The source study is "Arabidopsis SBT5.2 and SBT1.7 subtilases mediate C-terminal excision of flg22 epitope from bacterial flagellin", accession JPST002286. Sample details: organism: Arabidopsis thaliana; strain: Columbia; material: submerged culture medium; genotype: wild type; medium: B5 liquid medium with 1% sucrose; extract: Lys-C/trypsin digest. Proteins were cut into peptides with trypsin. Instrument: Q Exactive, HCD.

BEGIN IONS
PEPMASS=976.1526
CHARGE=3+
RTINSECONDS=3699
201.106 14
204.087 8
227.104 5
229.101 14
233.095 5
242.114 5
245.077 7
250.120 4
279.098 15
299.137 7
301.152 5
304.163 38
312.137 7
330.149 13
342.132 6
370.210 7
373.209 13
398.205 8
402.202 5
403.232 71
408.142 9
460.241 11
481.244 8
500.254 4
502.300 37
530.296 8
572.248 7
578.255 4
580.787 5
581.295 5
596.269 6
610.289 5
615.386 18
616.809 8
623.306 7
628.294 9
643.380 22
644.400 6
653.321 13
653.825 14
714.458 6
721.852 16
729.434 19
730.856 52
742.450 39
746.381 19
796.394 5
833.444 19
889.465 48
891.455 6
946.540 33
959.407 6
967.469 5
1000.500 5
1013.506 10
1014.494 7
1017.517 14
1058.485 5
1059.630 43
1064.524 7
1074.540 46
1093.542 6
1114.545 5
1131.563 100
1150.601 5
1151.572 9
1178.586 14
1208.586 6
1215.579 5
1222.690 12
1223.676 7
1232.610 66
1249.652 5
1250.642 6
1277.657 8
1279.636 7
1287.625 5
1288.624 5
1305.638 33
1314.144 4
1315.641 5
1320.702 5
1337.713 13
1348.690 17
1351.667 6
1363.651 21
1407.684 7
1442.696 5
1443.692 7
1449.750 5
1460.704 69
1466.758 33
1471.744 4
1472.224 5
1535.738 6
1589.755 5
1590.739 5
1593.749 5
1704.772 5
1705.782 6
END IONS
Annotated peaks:
mz,ion
304.163,y(2)+
403.232,y(3)+
502.300,y(4)+
615.386,y(5)+
729.434,y(6)+
889.465,y(7)+
1017.517,y(8)+
1074.540,y(9)+
1131.563,y(10)+
1232.610,y(11)+
616.809,y(11)++
1363.651,y(12)+
1460.704,y(13)+
730.856,y(13)++
1589.755,y(14)+
1704.772,y(15)+
530.296,b(5)+
643.380,b(6)+
742.450,b(7)+
946.540,b(9)+
1059.630,b(10)+
1222.690,b(11)+
1337.713,b(12)+
1466.758,b(13)+
1000.500,y(8)-NH3+
500.254,y(8)-H2O++
1114.545,y(10)-NH3+
1215.579,y(11)-NH3+
1442.696,y(13)-H2O+
721.852,y(13)-H2O++
714.458,a(7)+
201.106,internal PM-CO
227.104,internal EP
229.101,internal PM
233.095,internal MT
245.077,internal DE
279.098,internal YD
301.152,internal TQA
312.137,internal PMT-H2O
330.149,internal PMT
342.132,internal DEP
402.202,internal TTQA
408.142,internal YDE
481.244,internal FGIY
572.248,internal PMTGGQ
1443.692,y(13)-H2O+ iso1
1705.782,y(15)+ iso1
Call: KTTQALVFGIYDEPMTGGQC[+57.0215]NLVVER (prob. 0.99)
Modified residues: carbamidomethylation on C20
Error: -0.2 ppm
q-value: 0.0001
Protein match: Profilin-2 (PRF2, Q42418)
Precursor neutral mass: 2925.436 Da
Order taken from the database: K1-A5, F8-G9, E25-R26